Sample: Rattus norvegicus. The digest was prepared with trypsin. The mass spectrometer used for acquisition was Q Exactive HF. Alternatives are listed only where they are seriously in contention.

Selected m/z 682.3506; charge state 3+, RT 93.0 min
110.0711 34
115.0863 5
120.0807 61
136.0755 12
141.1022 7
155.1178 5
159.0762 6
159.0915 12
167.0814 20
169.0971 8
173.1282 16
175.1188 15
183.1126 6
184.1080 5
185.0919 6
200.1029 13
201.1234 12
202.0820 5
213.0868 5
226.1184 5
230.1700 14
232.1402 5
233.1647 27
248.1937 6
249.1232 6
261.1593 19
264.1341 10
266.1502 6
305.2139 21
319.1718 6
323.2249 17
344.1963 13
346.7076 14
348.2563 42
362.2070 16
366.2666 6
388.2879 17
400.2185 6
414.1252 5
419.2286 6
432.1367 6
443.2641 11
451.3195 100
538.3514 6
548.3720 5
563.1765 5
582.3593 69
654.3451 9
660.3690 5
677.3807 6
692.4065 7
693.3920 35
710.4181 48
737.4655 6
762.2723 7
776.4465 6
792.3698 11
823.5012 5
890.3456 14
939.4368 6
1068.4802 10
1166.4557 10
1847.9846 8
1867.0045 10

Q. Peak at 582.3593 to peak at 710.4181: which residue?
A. gap=128.0588; residue=glutamine (Q); residue mass=128.0586

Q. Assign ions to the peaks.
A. 451.3195 y(1), 582.3593 y(2), 710.4181 y(3), 823.5012 y(4), 261.1593 b(2), 362.2070 b(3), 660.3690 b(6), 692.4065 y(3)-H2O, 693.3920 y(3)-NH3, 344.1963 b(3)-H2O, 443.2641 b(4)-H2O, 233.1647 a(2), 173.1282 internal TV-CO, 183.1126 internal TV-H2O, 200.1029 internal AQ, 201.1234 internal TV, 202.0820 internal NS, 249.1232 internal FT, 400.2185 internal TVAQ, 419.2286 internal FTVA, 432.1367 internal DDNS, 120.0807 imm. F, 305.2139 tag ion

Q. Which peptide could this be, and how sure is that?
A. IFTVAQMDDNSIQMK(tmtpro)
Conf.: secure

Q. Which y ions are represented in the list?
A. y1, y2, y3 and y4.

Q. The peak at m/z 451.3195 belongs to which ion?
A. Peak m/z 451.3195 -> y(1): the last residue (K), charge 1+.

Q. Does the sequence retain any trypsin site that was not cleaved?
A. No.

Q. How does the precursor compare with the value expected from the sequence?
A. Compared with the calculated m/z (682.3504), the error amounts to +0.3 ppm.